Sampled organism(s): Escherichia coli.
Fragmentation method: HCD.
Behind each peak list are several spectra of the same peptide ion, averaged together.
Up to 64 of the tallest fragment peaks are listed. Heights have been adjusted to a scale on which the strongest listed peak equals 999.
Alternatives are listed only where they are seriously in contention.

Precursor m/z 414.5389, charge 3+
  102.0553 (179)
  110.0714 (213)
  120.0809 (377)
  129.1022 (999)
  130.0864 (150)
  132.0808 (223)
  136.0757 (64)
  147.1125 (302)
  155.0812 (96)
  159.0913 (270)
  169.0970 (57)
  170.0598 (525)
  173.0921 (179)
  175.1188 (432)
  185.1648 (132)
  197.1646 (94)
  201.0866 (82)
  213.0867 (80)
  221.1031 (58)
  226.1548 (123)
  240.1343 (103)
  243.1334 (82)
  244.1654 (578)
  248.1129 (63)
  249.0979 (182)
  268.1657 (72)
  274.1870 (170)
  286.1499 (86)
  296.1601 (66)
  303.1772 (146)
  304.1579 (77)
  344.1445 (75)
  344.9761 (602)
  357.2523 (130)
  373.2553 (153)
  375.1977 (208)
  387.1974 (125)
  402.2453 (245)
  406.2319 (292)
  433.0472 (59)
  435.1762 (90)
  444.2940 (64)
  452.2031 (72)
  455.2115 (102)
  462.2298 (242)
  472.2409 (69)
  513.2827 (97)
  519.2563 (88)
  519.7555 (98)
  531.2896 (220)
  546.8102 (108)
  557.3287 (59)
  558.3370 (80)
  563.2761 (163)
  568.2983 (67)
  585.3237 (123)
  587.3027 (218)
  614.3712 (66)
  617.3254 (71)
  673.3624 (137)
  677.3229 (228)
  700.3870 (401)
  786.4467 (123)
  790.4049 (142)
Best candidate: WQHINTSAER
Match probability: 99%
Formula: C53H80N18O17; Calculated monoisotopic mass: 1240.5949 Da; Cleavages seen: 7 of 9
Identified fragments: immonium E = 102.06, immonium H = 110.07, immonium W = 159.09, y1 = 175.12, y2-H2O = 286.15, y2 = 304.16, y3 = 375.20, b3-NH3 = 435.18, b3 = 452.20, y4 = 462.23, y9-H2O 2+ = 519.26, y9-NH3 2+ = 519.76, y5 = 563.28, y6 = 677.32, y7 = 790.40